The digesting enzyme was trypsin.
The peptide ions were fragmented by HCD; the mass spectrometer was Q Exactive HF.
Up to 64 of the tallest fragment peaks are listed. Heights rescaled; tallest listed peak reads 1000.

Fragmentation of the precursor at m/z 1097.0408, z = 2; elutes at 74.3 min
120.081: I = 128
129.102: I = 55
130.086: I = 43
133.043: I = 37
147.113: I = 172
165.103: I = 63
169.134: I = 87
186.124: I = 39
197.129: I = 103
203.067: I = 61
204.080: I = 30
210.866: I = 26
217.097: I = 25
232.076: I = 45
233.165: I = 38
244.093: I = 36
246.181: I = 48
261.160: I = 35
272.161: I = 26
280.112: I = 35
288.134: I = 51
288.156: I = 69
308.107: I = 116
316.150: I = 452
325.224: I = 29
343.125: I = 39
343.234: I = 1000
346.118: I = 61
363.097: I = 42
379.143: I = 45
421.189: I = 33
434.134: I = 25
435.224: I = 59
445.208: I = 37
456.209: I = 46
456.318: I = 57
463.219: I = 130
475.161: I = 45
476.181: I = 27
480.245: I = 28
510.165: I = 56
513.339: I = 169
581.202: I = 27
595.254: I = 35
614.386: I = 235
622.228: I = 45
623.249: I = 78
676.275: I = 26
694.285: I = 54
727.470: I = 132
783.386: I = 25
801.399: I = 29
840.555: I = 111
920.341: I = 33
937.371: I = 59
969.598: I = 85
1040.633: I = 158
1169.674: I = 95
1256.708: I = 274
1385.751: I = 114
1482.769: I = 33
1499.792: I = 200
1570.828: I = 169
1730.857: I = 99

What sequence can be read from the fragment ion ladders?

Charge 2+ and m/z 1097.0408 put the neutral mass of the precursor at 2192.067 Da.

For the y series, read from the C-terminus and start from water plus a proton (19.018):
y1 147.113: +128.095 = K
y2 246.181: +99.068 = V
y3 343.234: +97.053 = P
y4 456.318: +113.084 = L/I
y5 513.339: +57.021 = G
y6 614.386: +101.047 = T
y7 727.470: +113.084 = L/I
y8 840.555: +113.085 = L/I
y9 969.598: +129.043 = E
y10 1040.633: +71.035 = A
y11 1169.674: +129.041 = E
y12 1256.708: +87.034 = S
y13 1385.751: +129.043 = E
y14 1499.792: +114.041 = N
y15 1570.828: +71.036 = A
y16 1730.857: +160.029 = C(+57.02)
From the final y ion to the whole peptide (MH+): 462.22 = an unresolved gap

Reading the b ions from the N-terminus, with a proton (1.007) as the start:
b2 203.067: +202.060 = perhaps A + M, or D + S (order unknown)
b3 316.150: +113.083 = L/I
b4 463.219: +147.069 = F
b5 623.249: +160.030 = C(+57.02)
b6 694.285: +71.036 = A
b8 937.371: +243.086 = perhaps D + Q, or E + N, or G + W (order unknown)

The steps fix <202.060>LFC(cam)ANESEAELLTGLPVK, where a mass stands for residues that they leave open. I and L are not distinguished.

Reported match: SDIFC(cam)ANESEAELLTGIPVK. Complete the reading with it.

- SD: calculated 202.059, observed 202.060
Whole peptide: calculated 2192.067 Da, measured 2192.067.

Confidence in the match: near certain
Fragment ions: 147.11 y1 +K; 246.18 y2 +V; 343.23 y3 +P; 456.32 y4 +I; 513.34 y5 +G; 614.39 y6 +T; 727.47 y7 +L; 840.56 y8 +L; 969.60 y9 +E; 1040.63 y10 +A; 1169.67 y11 +E; 1256.71 y12 +S; 1385.75 y13 +E; 1499.79 y14 +N; 1570.83 y15 +A; 1730.86 y16 +C(cam); 203.07 b2 +SD; 316.15 b3 +I; 463.22 b4 +F; 623.25 b5 +C(cam); 694.29 b6 +A; 937.37 b8 +NE; 129.10 y1-H2O; 130.09 y1-NH3; 325.22 y3-H2O; 1482.77 y14-NH3; 445.21 b4-H2O; 676.28 b6-H2O; 920.34 b8-NH3; 288.16 a3; 435.22 a4; 595.25 a5; 169.13 internal-PV-CO; 197.13 internal-PV; 204.08 internal-C(cam)A-CO; 232.08 internal-C(cam)A; 233.17 internal-IF-CO; 244.09 internal-NE; 261.16 internal-IF; 272.16 internal-LTG; 280.11 internal-FC(cam)-CO; 308.11 internal-FC(cam); 346.12 internal-C(cam)AN; 379.14 internal-FC(cam)A; 421.19 internal-IFC(cam); 475.16 internal-C(cam)ANE; 120.08 Imm-F; 133.04 Imm-C(cam)